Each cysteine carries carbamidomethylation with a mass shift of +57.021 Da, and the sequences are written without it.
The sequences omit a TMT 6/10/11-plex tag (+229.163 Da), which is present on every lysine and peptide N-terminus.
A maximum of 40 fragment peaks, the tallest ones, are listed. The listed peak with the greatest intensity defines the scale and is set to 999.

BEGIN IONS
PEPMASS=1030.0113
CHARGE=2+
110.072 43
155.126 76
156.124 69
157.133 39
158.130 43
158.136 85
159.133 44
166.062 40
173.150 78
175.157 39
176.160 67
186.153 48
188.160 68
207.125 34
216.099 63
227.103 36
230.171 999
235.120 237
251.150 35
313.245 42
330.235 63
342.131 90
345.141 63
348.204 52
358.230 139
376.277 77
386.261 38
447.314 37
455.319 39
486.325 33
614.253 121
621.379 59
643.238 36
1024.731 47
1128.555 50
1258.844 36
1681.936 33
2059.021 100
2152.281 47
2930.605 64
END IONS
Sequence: QWCNCAFLESSAK, 90%
Modified residues: only the fixed ones
Calculated mass: 2058.0069 Da
Precursor mass error: +0.6 ppm
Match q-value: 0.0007
Protein: Ras-related protein Rap-1A (RAP1A, P62834)
Position in protein: 137-149
Observed mass: 2058.008 Da
Fragment matches:
cleaved tag	230.171
a1	330.235
b1	358.230
y1	376.277
y2	447.314
y4	621.379
precursor	2059.021

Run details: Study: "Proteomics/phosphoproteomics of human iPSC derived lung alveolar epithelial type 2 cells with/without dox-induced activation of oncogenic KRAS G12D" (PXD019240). Derived from Homo sapiens. Protease: trypsin. MS used: Q Exactive HF-X. Fragments with a clear isotope pattern were recalculated as singly charged ions.